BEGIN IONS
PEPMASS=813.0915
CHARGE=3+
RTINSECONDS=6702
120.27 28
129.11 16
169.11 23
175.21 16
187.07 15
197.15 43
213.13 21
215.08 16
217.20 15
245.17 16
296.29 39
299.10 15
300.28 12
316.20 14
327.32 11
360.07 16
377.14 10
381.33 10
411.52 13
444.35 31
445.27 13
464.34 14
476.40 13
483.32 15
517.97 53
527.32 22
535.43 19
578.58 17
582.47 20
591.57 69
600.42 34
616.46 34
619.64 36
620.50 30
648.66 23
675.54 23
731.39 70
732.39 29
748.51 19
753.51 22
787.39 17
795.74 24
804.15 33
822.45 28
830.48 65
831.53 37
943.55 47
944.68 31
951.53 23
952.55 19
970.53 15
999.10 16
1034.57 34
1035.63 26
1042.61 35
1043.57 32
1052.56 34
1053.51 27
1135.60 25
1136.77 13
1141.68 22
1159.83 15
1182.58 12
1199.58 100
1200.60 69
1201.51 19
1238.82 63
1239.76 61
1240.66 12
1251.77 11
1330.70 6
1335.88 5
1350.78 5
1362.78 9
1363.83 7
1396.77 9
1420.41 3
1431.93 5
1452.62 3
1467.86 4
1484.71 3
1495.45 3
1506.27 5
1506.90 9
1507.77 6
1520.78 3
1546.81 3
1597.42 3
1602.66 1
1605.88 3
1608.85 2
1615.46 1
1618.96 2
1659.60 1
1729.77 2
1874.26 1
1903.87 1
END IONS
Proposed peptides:
#1 (+42.01)-RMPTFFETFPVVLVDGDGIVR, probability 40%
Observed mass: 2436.253 Da
Peaks accounted for:
- imm(F), 120.27
- y1, 175.21
- y4, 444.35
- y4 13C, 445.27
- b7 2+, 476.40
- b9 2+, 600.42
- y6, 616.46
- y12 2+, 619.64
- b10 2+, 648.66
- y7, 731.39
- y7 13C, 732.39
- b6, 822.45
- y8, 830.48
- y8 13C, 831.53
- y9, 943.55
- y9 13C, 944.68
- b7, 951.53
- b8-H2O, 1034.57
- b8-H2O 13C, 1035.63
- y10, 1042.61
- b8, 1052.56
- b8 13C, 1053.51
- y11, 1141.68
- b9-NH3, 1182.58
- b9, 1199.58
- b9 13C, 1200.60
- y12, 1238.82
- y12 13C, 1239.76

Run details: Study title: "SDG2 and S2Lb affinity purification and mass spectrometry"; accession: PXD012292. Derived from Arabidopsis thaliana. Experimental condition: material: seedlings; time: 10 days old. Proteins were proteolysed with trypsin. Acquired on Orbitrap Fusion. MS2 resolution: low (0.5 m/z tolerance).